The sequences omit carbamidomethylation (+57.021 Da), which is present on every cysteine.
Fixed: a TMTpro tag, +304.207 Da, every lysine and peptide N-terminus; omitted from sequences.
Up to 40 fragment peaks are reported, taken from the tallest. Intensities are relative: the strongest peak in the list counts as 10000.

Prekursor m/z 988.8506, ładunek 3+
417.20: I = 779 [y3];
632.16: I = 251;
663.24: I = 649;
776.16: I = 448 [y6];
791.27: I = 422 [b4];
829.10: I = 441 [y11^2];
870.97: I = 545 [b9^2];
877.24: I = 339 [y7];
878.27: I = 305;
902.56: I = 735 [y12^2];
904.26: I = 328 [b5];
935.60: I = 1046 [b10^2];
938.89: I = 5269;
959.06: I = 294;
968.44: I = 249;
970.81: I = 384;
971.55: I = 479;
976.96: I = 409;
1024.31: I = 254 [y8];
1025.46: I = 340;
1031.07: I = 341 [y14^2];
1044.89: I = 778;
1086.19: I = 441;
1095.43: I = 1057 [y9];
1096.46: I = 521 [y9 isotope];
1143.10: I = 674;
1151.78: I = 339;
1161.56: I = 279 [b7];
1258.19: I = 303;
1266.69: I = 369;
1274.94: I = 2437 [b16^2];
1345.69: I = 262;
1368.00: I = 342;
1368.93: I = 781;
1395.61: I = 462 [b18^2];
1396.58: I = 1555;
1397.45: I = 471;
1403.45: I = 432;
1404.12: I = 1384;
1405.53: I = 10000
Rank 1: EQTQIQEFKEAFTIMDQNR
Reliability: likely
Also possible: EQTQIQEFKEAFTLMDQNR (long shot)
Mass alone cannot separate the I and L versions.
Neutral mass: 2963.530 Da

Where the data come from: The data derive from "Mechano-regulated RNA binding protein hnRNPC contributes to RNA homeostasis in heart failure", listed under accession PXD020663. Organism of origin: Homo sapiens. Digestion protease: trypsin. MS/MS on Orbitrap Fusion Lumos, fragmentation by CID. Low-resolution MS/MS; allow 0.5 m/z on fragment masses.